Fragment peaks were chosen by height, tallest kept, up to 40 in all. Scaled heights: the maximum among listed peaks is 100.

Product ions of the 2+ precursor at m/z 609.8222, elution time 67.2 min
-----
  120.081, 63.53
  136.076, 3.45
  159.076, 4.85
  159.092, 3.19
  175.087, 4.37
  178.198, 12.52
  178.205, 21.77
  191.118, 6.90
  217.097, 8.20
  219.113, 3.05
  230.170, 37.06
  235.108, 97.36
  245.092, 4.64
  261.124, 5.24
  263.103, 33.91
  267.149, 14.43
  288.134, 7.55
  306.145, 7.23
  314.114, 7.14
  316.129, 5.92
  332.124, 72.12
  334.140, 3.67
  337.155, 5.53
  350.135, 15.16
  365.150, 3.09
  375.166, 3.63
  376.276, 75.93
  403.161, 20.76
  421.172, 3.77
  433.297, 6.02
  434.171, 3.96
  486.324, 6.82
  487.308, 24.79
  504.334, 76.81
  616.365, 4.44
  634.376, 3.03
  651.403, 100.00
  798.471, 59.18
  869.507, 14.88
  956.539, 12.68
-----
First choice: DFSAFFQK[TMT6plex]
Reliability: firm
PTMs: a TMT 6/10/11-plex tag on K8 | Formula: C56[13C]4H84N11[15N]O15 | Theoretical neutral mass: 1217.6284 Da | Precursor mass error: +1.2 ppm | Protein match: Mitochondrial proton/calcium exchanger protein (Letm1, Q9Z2I0) | Residues: 284-291 | Observed mass: 1217.630 Da
Fragment annotation: 376.276 (y1 +K[TMT6plex]) | 504.334 (y2 +Q) | 651.403 (y3 +F) | 798.471 (y4 +F) | 869.507 (y5 +A) | 956.539 (y6 +S) | 263.103 (b2 +DF) | 350.135 (b3 +S) | 421.172 (b4 +A) | 486.324 (y2-H2O) | 487.308 (y2-NH3) | 634.376 (y3-NH3) | 245.092 (b2-H2O) | 332.124 (b3-H2O) | 403.161 (b4-H2O) | 235.108 (a2) | 159.076 (int(SA)) | 191.118 (int(AF-CO)) | 219.113 (int(AF)) | 288.134 (int(FSA-H2O)) | 306.145 (int(FSA)) | 120.081 (immonium F) | 230.170 (intact tag)

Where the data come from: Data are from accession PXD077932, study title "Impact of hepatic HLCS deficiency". Biological source: Mus musculus. The sample: run type: fraction series; material: liver; genotype: Hlcs floxed; time: 24 h fasted; tmt mix: eGFP-injected control and iCre-injected Hlcs liver knockout; fraction: 9. The digesting enzyme was trypsin. The peptide ions were fragmented by HCD; the mass spectrometer was Orbitrap Fusion Lumos.